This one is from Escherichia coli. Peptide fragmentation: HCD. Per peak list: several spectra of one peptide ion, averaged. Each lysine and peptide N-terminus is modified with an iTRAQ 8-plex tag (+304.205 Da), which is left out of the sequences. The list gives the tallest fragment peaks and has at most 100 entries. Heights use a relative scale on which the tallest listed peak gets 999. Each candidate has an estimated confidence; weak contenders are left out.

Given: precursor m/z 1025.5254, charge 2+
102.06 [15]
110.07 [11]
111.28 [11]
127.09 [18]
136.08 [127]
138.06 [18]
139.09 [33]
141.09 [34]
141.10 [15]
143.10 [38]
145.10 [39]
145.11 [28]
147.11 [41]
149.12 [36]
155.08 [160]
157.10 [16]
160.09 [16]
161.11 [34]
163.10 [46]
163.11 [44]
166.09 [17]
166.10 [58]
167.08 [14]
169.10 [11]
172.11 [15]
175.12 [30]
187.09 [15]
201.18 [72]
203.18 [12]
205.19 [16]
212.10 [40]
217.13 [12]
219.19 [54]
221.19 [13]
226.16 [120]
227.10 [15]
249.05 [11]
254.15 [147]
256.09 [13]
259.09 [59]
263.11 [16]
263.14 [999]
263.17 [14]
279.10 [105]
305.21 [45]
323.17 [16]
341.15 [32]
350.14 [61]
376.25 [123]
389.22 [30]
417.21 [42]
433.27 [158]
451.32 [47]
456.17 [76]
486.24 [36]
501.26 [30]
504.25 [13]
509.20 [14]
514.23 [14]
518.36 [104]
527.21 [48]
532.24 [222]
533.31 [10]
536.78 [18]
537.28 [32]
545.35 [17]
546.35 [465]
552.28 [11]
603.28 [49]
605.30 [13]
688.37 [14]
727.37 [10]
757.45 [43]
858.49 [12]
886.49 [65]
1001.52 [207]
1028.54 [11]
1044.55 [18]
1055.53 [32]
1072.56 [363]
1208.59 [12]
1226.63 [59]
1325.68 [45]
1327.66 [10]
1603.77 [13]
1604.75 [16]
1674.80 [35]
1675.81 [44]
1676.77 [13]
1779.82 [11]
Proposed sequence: AGLPNEDAPGVYDALPF, 0.99
Backbone bonds with an ion: 13 of 16; Source protein: Putative oxidoreductase AegA (aegA, P37127)
Peak assignments: 102.06 E immonium, 127.09 internal PG-CO, 136.08 Y immonium, 141.10 internal AP-CO, 155.08 internal PG, 157.10 internal GV, 166.09 y1, 169.10 internal AP, 212.10 internal PN, 254.15 internal PGV, 263.14 y2, 279.10 internal YD, 305.21 whole tag, 341.15 internal PNE, 350.14 internal YDA, 376.25 b1, 417.21 internal PGVY, 433.27 b2, 456.17 internal PNED, 518.36 a3, 527.21 internal PNEDA, 532.24 internal PGVYD, 546.35 b3, 603.28 internal PGVYDA, 757.45 b5, 858.49 a6, 886.49 b6, 1001.52 b7, 1044.55 a8, 1055.53 b8-NH3, 1072.56 b8, 1208.59 b10-H2O, 1226.63 b10, 1325.68 b11, 1603.77 b13, 1604.75 b13 iso1, 1674.80 b14, 1675.81 b14 iso1